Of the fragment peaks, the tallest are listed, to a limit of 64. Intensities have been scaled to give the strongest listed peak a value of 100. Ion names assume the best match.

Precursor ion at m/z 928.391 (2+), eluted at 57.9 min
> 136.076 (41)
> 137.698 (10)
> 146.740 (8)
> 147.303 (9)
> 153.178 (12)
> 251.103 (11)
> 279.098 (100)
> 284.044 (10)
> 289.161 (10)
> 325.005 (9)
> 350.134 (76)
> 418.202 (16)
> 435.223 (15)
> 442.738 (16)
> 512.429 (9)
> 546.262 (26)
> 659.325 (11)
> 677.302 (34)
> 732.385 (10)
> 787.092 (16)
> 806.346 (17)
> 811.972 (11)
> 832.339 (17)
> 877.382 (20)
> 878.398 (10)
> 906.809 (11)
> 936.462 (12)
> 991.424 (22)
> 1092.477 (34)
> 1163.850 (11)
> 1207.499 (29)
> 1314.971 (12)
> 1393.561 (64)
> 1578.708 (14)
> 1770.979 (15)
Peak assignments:
289.161,y_2
418.202,y_3
546.262,y_5
677.302,y_6
806.346,y_7
877.382,y_8
991.424,y_9
1092.477,y_10
1207.499,y_11
1393.561,y_13
279.098,b_2
350.134,b_3
251.103,a_2
136.076,immonium Y
Proposed sequence: YDALGEDTNAEMGAENR, probability 99%
Molecular formula: C74H114N22O32S; Monoisotopic mass: 1854.7690 Da; Matched intensity: 67%; Measured neutral mass: 1854.767 Da; Residues whose order the peaks leave open: Y1-D2, G5-E6, G13-A14, N16-R17

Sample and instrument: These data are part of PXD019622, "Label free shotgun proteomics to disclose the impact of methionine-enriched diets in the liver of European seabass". Sample: Dicentrarchus labrax. The sample: material: liver; time: 85 days of feeding. The peptides result from digestion with trypsin. Which instrument? Q Exactive.